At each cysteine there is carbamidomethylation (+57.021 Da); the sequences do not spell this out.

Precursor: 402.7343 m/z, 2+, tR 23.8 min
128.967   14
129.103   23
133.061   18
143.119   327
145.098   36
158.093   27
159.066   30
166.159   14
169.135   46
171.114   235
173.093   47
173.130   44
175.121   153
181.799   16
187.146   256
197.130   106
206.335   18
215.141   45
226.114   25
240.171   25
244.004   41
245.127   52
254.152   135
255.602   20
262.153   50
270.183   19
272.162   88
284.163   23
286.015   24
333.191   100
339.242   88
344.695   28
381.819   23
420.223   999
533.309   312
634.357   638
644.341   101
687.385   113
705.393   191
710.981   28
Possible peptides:
1) VATISASR | secure, 99%
Formula: C33H61N11O12; Theoretical neutral mass: 803.4501 Da; Bond coverage: 7 of 7; Source protein: Acetyl-coenzyme A thioesterase (ACOT12, Q8WYK0); Position in protein: 212-219; Taxon: Homo sapiens; Observed mass: 803.454 Da
What each peak is: 175.12 y1; 262.15 y2; 333.19 y3; 420.22 y4; 533.31 y5; 634.36 y6; 705.39 y7; 171.11 b2; 272.16 b3; 158.09 y1-17; 245.13 y2-17; 687.39 y7-18; 254.15 b3-18; 143.12 a2; 145.10 int(AT-28); 173.09 int(AT); 187.15 int(TI-28); 197.13 int(TI-18); 215.14 int(TI)

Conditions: The sample was prepared from Homo sapiens. Note that fragmentation was by HCD.